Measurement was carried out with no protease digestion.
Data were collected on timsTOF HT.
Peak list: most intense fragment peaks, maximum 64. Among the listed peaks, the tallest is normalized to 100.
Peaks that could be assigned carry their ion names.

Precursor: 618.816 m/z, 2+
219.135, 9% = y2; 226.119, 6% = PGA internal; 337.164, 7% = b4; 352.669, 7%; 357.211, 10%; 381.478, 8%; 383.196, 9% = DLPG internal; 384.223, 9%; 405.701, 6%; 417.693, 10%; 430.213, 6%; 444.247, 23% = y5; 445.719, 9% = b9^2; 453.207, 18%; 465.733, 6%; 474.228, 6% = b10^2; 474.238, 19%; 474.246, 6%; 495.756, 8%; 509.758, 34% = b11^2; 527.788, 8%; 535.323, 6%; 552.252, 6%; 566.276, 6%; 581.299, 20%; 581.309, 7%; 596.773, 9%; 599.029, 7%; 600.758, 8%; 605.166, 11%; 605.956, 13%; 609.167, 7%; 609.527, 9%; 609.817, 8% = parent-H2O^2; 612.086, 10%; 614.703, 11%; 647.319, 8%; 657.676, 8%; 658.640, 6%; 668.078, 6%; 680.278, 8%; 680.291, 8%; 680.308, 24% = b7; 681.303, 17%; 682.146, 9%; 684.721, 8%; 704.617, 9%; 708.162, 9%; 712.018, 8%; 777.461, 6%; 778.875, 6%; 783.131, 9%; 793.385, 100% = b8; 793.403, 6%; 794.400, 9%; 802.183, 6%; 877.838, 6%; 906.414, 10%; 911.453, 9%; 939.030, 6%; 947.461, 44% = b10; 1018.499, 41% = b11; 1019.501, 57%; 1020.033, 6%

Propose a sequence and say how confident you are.
AAGHLDDLPGALS
Confidence: near certain
Next best: none found

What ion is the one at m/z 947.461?
m/z 947.461 is due to b10, that is, the first 10 residues (AAGHLDDLPG), charge 1+.